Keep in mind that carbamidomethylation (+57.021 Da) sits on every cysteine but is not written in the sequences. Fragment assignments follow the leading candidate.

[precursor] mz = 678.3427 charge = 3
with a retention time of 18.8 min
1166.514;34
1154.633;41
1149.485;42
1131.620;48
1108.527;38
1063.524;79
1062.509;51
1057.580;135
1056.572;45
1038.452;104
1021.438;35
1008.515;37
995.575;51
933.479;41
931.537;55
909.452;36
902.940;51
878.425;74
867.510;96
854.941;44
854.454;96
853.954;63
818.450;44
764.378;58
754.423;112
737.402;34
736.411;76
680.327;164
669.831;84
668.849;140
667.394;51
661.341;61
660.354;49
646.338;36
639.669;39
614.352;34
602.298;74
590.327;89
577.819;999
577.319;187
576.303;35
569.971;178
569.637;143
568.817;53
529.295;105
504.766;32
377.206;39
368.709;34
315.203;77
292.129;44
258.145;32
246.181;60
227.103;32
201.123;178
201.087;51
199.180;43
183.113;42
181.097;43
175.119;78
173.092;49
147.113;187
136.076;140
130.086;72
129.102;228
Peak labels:
  147.113 y1 +K
  377.206 y3 +TE
  576.303 y5 +AQ
  764.378 y7 +ST
  878.425 y8 +N
  1038.452 y9 +C
  1166.514 y10 +Q
  667.394 b6
  754.423 b7 +S
  867.510 b8 +L
  995.575 b9 +Q
  129.102 y1-H2O
  130.086 y1-NH3
  258.145 y2-H2O
  1021.438 y9-NH3
  1149.485 y10-NH3
  736.411 b7-H2O
  737.402 b7-NH3
  368.709 b7-H2O 2+
  669.831 b12-H2O 2+
Matches:
  QRPLTASLQCNSTAQTEK - 99%
Formula: C82H141N27O31S
Calculated mass: 2032.0008 Da
Precursor mass error: +2.7 ppm
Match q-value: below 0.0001
Residues whose order the peaks leave open: Q1-A6, S12-T13, A14-Q15, T16-E17

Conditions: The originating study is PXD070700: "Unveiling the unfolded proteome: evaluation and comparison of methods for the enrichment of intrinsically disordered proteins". The sample was obtained from Homo sapiens. Recorded for this sample: strain: MDA-MB-231; material: cells; health: breast adenocarcinoma; medium: DMEM with 10% fetal bovine serum. Digested with trypsin. Spectra were acquired by HCD fragmentation; the instrument was Orbitrap Exploris 240.